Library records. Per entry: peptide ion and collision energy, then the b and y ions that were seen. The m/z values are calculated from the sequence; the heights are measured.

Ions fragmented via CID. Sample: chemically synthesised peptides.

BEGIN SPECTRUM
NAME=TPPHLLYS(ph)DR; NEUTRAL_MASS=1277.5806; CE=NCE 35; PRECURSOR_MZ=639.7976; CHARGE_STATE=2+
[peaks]
492.22  100 "y7++"
546.30  83 "b5"
540.75  45 "y8++"
589.27  21 "y9++"
620.21  13 "y4"
1080.49  13 "y8"
822.45  11 "b7"
457.14  10 "y3"
659.39  10 "b6"
983.43  10 "y7"
290.15  8 "y2"
733.29  8 "y5"
411.73  7 "b7++"
552.74  7 "b9++"
199.11  6 "b2"
433.22  6 "b4"
846.38  6 "y6"
367.15  4 "y5++"
296.16  3 "b3"
495.23  3 "b8++"
1104.48  3 "b9"
330.20  2 "b6++"
423.69  2 "y6++"
989.45  1 "b8"
END SPECTRUM

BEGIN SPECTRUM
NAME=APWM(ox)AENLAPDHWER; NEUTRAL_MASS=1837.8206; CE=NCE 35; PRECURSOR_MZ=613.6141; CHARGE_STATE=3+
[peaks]
839.38  100 "y6"
420.19  60 "y6++"
835.87  47 "y13++"
816.33  35 "b7"
929.42  21 "b8"
742.33  20 "y5"
627.30  17 "y4"
455.71  14 "y7++"
669.32  14 "y11++"
569.28  13 "y9++"
1000.46  13 "b9"
314.15  12 "y4++"
490.24  10 "y3"
910.42  9 "y7"
502.21  7 "b4"
573.25  7 "b5"
702.29  7 "b6"
512.25  5 "y8++"
832.86  5 "b14++"
355.18  4 "b3"
633.80  4 "y10++"
675.30  4 "b12++"
768.34  4 "b13++"
884.40  3 "y14++"
304.16  2 "y2"
371.67  2 "y5++"
1023.50  1 "y8"
END SPECTRUM

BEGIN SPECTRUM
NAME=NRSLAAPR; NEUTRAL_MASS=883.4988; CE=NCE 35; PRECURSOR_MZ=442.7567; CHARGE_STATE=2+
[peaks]
614.36  100 "y6"
613.34  85 "b6"
414.25  37 "y4"
527.33  35 "y5"
272.17  23 "y2"
175.12  21 "y1"
271.15  21 "b2"
542.30  21 "b5"
343.21  19 "y3"
710.39  18 "b7"
385.74  13 "y7++"
471.27  9 "b4"
358.18  8 "b3"
307.17  5 "b6++"
355.70  5 "b7++"
236.14  3 "b4++"
264.17  2 "y5++"
END SPECTRUM

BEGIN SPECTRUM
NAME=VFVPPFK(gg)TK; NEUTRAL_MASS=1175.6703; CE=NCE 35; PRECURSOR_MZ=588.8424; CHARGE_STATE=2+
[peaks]
831.47  100 "y6"
416.24  88 "y6++"
247.14  36 "b2"
465.77  34 "y7++"
346.21  23 "b3"
930.54  10 "y7"
734.42  7 "y5"
248.16  3 "y2"
443.27  2 "b4"
367.71  1 "y5++"
539.31  1 "y8++"
END SPECTRUM

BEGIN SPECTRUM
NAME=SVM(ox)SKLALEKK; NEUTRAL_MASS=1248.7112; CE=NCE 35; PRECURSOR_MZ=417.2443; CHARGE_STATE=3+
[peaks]
532.31  100 "y9++"
187.11  8 "b2"
588.37  7 "y5"
458.79  6 "y8++"
517.33  6 "y4"
275.21  5 "y2"
294.69  3 "y5++"
404.25  3 "y3"
259.17  2 "y4++"
331.68  2 "b6++"
351.23  2 "y6++"
367.20  2 "b7++"
488.26  2 "b9++"
581.85  2 "y10++"
147.11  1 "y1"
334.14  1 "b3"
549.27  1 "b5"
552.31  1 "b10++"
733.39  1 "b7"
END SPECTRUM

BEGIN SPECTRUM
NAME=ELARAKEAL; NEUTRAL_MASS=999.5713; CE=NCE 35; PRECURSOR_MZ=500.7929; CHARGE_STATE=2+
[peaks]
435.25  100 "b8++"
669.40  28 "b6"
399.73  24 "b7++"
436.27  23 "y8++"
798.45  17 "b7"
203.14  14 "y2"
758.45  14 "y7"
243.13  13 "b2"
470.27  12 "b4"
314.17  9 "b3"
460.28  8 "y4"
379.73  7 "y7++"
541.31  5 "b5"
687.41  5 "y6"
869.48  5 "b8"
271.16  4 "b5++"
332.18  4 "y3"
344.21  4 "y6++"
531.31  4 "y5"
235.64  2 "b4++"
871.54  2 "y8"
END SPECTRUM

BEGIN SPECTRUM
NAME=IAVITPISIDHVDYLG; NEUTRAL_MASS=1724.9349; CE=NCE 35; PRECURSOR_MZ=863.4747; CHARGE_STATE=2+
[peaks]
1228.62  100 "y11"
769.42  95 "b14++"
825.96  54 "b15++"
1329.67  41 "y12"
1018.48  36 "y9"
771.41  18 "y14++"
708.47  14 "b7"
818.37  14 "y7"
498.33  13 "b5"
1442.75  12 "y13"
1374.76  10 "b13"
721.88  9 "y13++"
1537.83  9 "b14"
284.20  8 "b3"
397.28  7 "b4"
665.34  6 "y12++"
703.34  6 "y6"
931.45  6 "y8"
352.19  5 "y3"
595.38  5 "b6"
1259.74  5 "b12"
614.81  3 "y11++"
687.89  3 "b13++"
1541.82  3 "y14"
566.28  2 "y5"
795.50  2 "b8"
908.58  2 "b9"
1023.61  2 "b10"
1131.57  2 "y10"
1160.67  2 "b11"
467.21  1 "y4"
END SPECTRUM

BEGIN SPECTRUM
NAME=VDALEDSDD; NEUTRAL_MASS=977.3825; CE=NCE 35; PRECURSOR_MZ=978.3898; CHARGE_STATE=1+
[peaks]
845.35  100 "b8"
730.33  29 "b7"
643.29  26 "b6"
528.27  22 "b5"
764.29  22 "y7"
580.17  17 "y5"
693.26  16 "y6"
399.22  6 "b4"
879.32  4 "y8"
286.14  3 "b3"
451.13  2 "y4"
336.10  1 "y3"
END SPECTRUM

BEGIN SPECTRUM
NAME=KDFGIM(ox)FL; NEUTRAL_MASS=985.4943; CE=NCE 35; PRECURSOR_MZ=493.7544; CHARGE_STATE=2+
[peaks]
561.30  100 "b5"
708.34  98 "b6"
426.21  94 "y3"
279.17  71 "y2"
855.41  50 "b7"
428.21  44 "b7++"
354.67  12 "b6++"
391.20  10 "b3"
743.38  8 "y6"
596.31  7 "y5"
448.22  4 "b4"
244.13  3 "b2"
539.29  3 "y4"
END SPECTRUM